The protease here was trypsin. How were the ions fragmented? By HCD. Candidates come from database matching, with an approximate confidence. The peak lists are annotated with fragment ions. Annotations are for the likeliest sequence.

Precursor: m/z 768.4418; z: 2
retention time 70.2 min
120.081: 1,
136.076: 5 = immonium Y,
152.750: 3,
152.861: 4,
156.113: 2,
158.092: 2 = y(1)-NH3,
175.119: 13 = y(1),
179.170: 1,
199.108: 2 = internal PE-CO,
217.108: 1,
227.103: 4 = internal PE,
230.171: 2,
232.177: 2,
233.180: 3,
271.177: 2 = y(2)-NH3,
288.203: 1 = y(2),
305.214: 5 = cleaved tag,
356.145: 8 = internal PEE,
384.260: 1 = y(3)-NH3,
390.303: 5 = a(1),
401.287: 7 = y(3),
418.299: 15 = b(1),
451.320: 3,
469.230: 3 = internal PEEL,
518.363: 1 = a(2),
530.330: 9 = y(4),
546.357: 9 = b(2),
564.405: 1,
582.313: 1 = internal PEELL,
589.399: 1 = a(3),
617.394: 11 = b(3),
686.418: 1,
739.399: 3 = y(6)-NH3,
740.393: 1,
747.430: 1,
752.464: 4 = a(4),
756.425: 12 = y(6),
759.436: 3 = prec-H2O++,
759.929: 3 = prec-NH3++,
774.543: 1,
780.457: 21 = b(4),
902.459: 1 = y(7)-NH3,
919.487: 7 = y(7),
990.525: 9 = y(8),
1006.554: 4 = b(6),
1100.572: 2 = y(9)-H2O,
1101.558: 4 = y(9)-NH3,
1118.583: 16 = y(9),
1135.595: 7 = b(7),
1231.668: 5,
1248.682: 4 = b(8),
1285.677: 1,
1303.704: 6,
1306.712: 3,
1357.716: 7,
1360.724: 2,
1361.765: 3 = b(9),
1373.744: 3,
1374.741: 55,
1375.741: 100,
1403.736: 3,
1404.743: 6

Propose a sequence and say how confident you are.
(tmtpro)-LQAYPEELLR
Probability: 99%
Also possible: none